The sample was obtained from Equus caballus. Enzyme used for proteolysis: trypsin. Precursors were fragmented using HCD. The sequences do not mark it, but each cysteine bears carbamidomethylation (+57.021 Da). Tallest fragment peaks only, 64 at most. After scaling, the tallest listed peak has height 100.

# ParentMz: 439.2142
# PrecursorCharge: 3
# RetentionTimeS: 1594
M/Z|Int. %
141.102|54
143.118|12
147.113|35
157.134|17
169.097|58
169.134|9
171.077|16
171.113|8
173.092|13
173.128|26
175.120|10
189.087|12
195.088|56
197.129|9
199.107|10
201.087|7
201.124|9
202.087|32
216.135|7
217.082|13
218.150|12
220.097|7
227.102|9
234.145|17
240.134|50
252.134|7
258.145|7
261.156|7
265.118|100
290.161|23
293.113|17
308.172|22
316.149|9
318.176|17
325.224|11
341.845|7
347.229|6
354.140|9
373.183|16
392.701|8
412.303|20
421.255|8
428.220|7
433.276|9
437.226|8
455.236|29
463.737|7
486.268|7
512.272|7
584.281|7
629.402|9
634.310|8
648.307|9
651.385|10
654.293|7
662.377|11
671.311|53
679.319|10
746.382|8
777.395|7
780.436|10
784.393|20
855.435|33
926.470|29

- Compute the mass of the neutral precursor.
  1314.621 Da, from (m/z − 1.00728) × 3.

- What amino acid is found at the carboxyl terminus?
  Lysine [K].

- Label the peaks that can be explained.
  * 147.113 = y1
* 240.134 = int(PAA)
* 261.156 = y2
* 265.118 = a2
* 293.113 = b2
* 318.176 = y3
* 341.845 = y10³⁺
* 354.140 = int(SEH)
* 392.701 = y7²⁺
* 428.220 = y8²⁺
* 437.226 = y4-H2O
* 455.236 = y4
* 463.737 = y9²⁺
* 584.281 = y5
* 671.311 = y6
* 784.393 = y7
* 855.435 = y8
* 926.470 = y9

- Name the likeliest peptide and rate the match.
  YEPAAISEHGNK, probability 99%